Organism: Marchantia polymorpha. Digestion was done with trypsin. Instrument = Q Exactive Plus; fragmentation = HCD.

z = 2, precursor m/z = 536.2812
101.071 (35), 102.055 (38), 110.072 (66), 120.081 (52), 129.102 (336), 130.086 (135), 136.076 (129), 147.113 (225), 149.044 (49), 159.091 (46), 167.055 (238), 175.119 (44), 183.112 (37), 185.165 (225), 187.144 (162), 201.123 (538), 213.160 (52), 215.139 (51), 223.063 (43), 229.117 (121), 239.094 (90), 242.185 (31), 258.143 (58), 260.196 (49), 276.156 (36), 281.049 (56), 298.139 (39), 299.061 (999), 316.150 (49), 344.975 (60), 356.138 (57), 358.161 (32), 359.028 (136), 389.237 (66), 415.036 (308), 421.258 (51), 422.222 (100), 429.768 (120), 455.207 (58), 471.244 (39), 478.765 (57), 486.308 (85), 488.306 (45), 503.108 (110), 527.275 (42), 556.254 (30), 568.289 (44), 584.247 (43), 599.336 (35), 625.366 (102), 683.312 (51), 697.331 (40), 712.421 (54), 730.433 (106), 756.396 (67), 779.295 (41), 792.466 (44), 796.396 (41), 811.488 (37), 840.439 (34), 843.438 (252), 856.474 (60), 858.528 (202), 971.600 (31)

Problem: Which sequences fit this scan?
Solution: DLSMHVLEK - 0.99

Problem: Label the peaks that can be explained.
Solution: 102.055 (imm. E) | 110.072 (imm. H) | 129.102 (y1-H2O) | 130.086 (y1-NH3) | 147.113 (y1) | 201.123 (a2) | 229.117 (b2) | 258.143 (y2-H2O) | 276.156 (y2) | 298.139 (b3-H2O) | 316.150 (b3) | 356.138 (int(SMH)) | 389.237 (y3) | 422.222 (y7++) | 455.207 (int(SMHV)) | 478.765 (y8++) | 488.306 (y4) | 527.275 (precursor-H2O++) | 556.254 (a5) | 584.247 (b5) | 625.366 (y5) | 683.312 (b6) | 756.396 (y6) | 796.396 (b7) | 843.438 (y7)

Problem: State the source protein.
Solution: TBC1 domain family member 15 (Mp_6g20270, A0AAF6BU42), residues 282 to 290; the same sequence is also encoded elsewhere (other genes: 1).

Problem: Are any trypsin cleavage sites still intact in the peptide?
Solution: None were missed.